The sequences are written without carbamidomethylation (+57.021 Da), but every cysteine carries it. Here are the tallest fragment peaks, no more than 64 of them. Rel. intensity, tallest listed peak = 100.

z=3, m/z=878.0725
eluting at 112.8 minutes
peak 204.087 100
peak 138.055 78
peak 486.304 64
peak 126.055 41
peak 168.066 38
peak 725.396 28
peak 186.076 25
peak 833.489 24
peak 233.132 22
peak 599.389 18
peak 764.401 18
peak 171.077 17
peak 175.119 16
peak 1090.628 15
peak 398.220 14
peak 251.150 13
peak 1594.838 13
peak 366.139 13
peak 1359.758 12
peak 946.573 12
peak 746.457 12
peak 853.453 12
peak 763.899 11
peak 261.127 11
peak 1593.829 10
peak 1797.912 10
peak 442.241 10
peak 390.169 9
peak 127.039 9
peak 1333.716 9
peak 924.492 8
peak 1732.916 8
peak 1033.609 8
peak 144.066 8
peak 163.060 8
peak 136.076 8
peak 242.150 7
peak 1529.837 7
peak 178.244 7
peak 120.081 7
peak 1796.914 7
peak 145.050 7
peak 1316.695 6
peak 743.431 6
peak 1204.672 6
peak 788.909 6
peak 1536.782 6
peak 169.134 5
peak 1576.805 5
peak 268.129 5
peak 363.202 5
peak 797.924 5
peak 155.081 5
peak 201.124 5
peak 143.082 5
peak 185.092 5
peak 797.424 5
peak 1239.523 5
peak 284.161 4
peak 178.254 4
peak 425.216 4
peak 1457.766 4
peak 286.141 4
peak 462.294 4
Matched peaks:
  175.119 y_1 +R
  486.304 y_4 +PTL
  599.389 y_5 +L
  746.457 y_6 +F
  833.489 y_7 +S
  946.573 y_8 +L
  1033.609 y_9 +S
  1090.628 y_10 +G
  1204.672 y_11 +N
  1333.716 y_12 +E
  261.127 b_2 +M[Oxidation]I
  390.169 b_3 +E
  1316.695 y_12-NH3
  233.132 a_2
  138.055 HexNAc fragment oxonium
  144.066 HexNAc fragment oxonium
  168.066 HexNAc-2H2O oxonium
  186.076 HexNAc-H2O oxonium
  204.087 HexNAc oxonium
  366.139 HexHexNAc oxonium
  797.424 Y0²⁺
  1593.829 Y0
  1796.914 Y1
  201.124 int(SL)
  120.081 imm(F)
  797.924 Y0²⁺ 13C
  1594.838 Y0 13C
  1797.912 Y1 13C
Likeliest peptide: M[Oxidation]IENGSLSFLPTLR plus an N-glycan near 1038 Da; its composition is open
Posterior probability: 90%
Other candidates: -

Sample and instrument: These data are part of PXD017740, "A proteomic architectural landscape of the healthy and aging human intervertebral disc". Taxon: Homo sapiens. Recorded for this sample: material: intervertebral disc; extract: 4M guanidine hydrochloride extract, tryptic peptides; fraction: high pH reversed-phase fraction 2. The sample was digested using trypsin. Instrument: Orbitrap Fusion Lumos, HCD.